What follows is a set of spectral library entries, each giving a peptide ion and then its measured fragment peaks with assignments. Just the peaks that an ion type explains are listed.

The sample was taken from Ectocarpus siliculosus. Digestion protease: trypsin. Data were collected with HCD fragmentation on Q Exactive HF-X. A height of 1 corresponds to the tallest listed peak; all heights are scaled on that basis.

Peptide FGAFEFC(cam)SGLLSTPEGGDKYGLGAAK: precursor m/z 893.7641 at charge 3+
1. peak 205.097 I=0.58 b2
2. peak 258.145 I=0.10 int. SGL
3. peak 276.134 I=0.65 b3
4. peak 346.210 I=0.13 y4
5. peak 405.176 I=0.16 int. GAFE
6. peak 418.173 I=0.09 int. C(cam)SGL
7. peak 516.318 I=0.10 y6
8. peak 524.252 I=0.11 a5
9. peak 534.236 I=0.09 b5-H2O
10. peak 552.244 I=0.13 b5
11. peak 631.823 I=0.56 y13++
12. peak 679.380 I=0.11 y7
13. peak 682.347 I=0.15 y14++
14. peak 699.317 I=0.09 b6
15. peak 725.862 I=0.18 y15++
16. peak 782.404 I=0.19 y16++
17. peak 807.467 I=0.11 y8
18. peak 867.452 I=0.15 y18++
19. peak 910.975 I=0.28 y19++
20. peak 990.990 I=0.31 y20++
21. peak 1036.544 I=0.25 y11
22. peak 1064.523 I=0.43 y21++
23. peak 1129.045 I=0.20 y22++
24. peak 1262.640 I=1.00 y13
25. peak 1363.688 I=0.20 y14
26. peak 1450.714 I=0.35 y15
27. peak 1563.801 I=0.14 y16
Posterior probability: 99%

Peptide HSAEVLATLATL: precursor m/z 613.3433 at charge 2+
1. peak 86.097 I=1.00 imm(L/I)
2. peak 102.056 I=0.11 imm(E)
3. peak 110.072 I=0.20 imm(H)
4. peak 132.102 I=0.08 y1
5. peak 155.082 I=0.09 int. AT-H2O
6. peak 173.092 I=0.19 int. AT
7. peak 215.139 I=0.17 y2-H2O
8. peak 225.099 I=0.09 b2
9. peak 233.149 I=0.36 y2
10. peak 286.176 I=0.30 y3-H2O
11. peak 319.169 I=0.09 b6++
12. peak 354.689 I=0.11 b7++
13. peak 396.206 I=0.39 b8-H2O++
14. peak 405.212 I=0.19 b8++
15. peak 425.175 I=0.07 b4
16. peak 452.748 I=0.22 b9-H2O++
17. peak 524.245 I=0.14 b5
18. peak 604.834 I=0.05 precursor-NH3++
19. peak 637.328 I=0.17 b6
20. peak 708.368 I=0.21 b7
21. peak 791.405 I=0.35 b8-H2O
22. peak 809.415 I=0.27 b8
23. peak 904.486 I=0.08 b9-H2O
24. peak 993.549 I=0.08 b10
Posterior probability: 99%

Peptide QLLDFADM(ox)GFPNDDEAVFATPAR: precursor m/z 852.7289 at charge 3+
1. peak 242.151 I=0.23 b2
2. peak 327.130 I=0.21 int. PND
3. peak 343.209 I=0.28 y3
4. peak 442.156 I=0.36 int. PNDD
5. peak 444.258 I=0.13 y4
6. peak 515.291 I=0.34 y5
7. peak 571.197 I=0.32 int. PNDDE
8. peak 600.306 I=0.16 b5-NH3
9. peak 662.362 I=1.00 y6
10. peak 701.828 I=0.26 y13++
11. peak 761.438 I=0.40 y7
12. peak 803.398 I=0.14 b7
13. peak 832.471 I=0.44 y8
14. peak 932.430 I=0.13 b8-H2O
15. peak 961.506 I=0.17 y9
16. peak 1007.439 I=0.16 b9
17. peak 1090.527 I=0.32 b10-CH4SO
18. peak 1154.502 I=0.27 b10
19. peak 1191.554 I=0.15 y11
20. peak 1305.593 I=0.16 y12
21. peak 1402.662 I=0.60 y13
Posterior probability: 99%

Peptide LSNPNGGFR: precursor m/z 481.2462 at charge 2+
1. peak 70.066 I=0.12 imm(P)
2. peak 86.097 I=1.00 imm(L/I)
3. peak 87.056 I=0.32 imm(N)
4. peak 120.081 I=0.06 imm(F)
5. peak 173.129 I=0.12 a2
6. peak 175.119 I=0.31 y1
7. peak 201.123 I=0.14 b2
8. peak 297.156 I=0.05 b3-H2O
9. peak 324.167 I=0.23 y6++
10. peak 381.187 I=0.04 y7++
11. peak 436.231 I=0.09 y4
12. peak 550.272 I=0.07 y5
13. peak 647.326 I=0.60 y6
14. peak 761.369 I=0.13 y7
15. peak 848.406 I=0.12 y8
Posterior probability: 99%

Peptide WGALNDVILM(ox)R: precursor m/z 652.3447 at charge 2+
1. peak 159.092 I=1.00 imm(W)
2. peak 175.119 I=0.40 y1
3. peak 244.109 I=0.62 b2
4. peak 315.145 I=0.70 b3
5. peak 435.240 I=0.22 y3
6. peak 548.323 I=0.25 y4
7. peak 583.396 I=0.18 y5-CH4SO
8. peak 647.393 I=0.17 y5
9. peak 762.421 I=0.20 y6
10. peak 812.458 I=0.34 y7-CH4SO
11. peak 876.462 I=0.32 y7
12. peak 925.547 I=0.17 y8-CH4SO
13. peak 989.545 I=0.19 y8
14. peak 1053.609 I=0.26 y10-CH4SO
15. peak 1117.609 I=0.16 y10
Posterior probability: 99%